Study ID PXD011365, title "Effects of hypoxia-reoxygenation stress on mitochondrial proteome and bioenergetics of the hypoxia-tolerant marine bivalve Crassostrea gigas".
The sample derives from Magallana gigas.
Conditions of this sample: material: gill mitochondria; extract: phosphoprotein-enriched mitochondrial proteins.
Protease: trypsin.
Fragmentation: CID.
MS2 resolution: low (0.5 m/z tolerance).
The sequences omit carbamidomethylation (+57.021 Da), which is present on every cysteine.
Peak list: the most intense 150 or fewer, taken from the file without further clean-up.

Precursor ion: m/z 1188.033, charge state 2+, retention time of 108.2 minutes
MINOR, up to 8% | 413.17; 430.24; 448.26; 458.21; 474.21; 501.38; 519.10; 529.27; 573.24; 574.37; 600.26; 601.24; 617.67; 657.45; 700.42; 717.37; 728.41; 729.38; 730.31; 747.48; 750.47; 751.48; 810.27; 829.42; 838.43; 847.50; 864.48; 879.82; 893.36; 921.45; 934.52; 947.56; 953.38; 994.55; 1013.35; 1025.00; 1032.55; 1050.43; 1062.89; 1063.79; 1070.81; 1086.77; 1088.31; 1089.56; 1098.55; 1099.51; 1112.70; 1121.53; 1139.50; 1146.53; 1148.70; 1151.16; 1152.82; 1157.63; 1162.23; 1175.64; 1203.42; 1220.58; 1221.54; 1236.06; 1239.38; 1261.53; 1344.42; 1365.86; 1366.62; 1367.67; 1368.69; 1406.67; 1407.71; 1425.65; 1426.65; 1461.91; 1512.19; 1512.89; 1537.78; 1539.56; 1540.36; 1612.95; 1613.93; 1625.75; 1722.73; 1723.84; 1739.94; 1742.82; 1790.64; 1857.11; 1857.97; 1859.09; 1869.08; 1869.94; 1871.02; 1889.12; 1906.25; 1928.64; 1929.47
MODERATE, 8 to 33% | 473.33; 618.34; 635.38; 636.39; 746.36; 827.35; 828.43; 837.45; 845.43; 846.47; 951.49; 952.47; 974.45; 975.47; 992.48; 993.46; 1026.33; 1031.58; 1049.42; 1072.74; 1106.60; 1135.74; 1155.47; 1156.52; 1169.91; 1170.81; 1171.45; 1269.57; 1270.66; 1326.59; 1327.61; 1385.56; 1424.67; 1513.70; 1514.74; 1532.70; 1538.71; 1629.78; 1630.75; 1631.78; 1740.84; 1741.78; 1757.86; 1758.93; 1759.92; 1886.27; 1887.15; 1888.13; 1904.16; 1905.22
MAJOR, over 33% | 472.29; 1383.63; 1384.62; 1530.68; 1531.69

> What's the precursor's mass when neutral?
Mass (neutral) 2374.051 Da, computed as (m/z − 1.00728) × 2.

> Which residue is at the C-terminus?
It is lysine (K).

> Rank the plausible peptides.
CATDAVQVFGGNGFNSDYPVEK
Conf.: 99%

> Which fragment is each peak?
b4-H2O 430.24
b4 448.26
y4 472.29
y4 isotope 473.33
b6-H2O 600.26
b6 or y5-NH3 618.34
y5 635.38
y5 isotope 636.39
b7-H2O 728.41
b7-NH3 729.38
b7-NH3 isotope 730.31
b7 746.36
b7 isotope 747.48
y6 750.47
y6 isotope 751.48
b8-H2O 827.35
y7 837.45
y7 isotope 838.43
b8 845.43
b8 isotope 846.47
y8-NH3 934.52
y8 951.49
y8 isotope 952.47
b9-H2O 974.45
b9 992.48
b9 isotope 993.46
b10-H2O 1031.58
b10 1049.42
b10 isotope 1050.43
y20(2+) 1072.74
y9 1098.55
b11 1106.60
y10 1155.47
y10 isotope 1156.52
b12 1220.58
b12 isotope 1221.54
y11 1269.57
y11 isotope 1270.66
y12 1326.59
y12 isotope 1327.61
y13-NH3 1366.62
y13-NH3 isotope 1367.67
y13 1383.63
y13 isotope 1384.62
b14-H2O 1406.67
b14 1424.67
b14 isotope 1425.65
y14-NH3 1513.70
y14-NH3 isotope 1514.74
y14 1530.68
y14 isotope 1531.69
b15 1538.71
b15 isotope 1539.56
b16 1625.75
y15 1629.78
y15 isotope 1630.75
b17-H2O 1722.73
b17 or y16-NH3 1740.84
y16 1757.86
y16 isotope 1758.93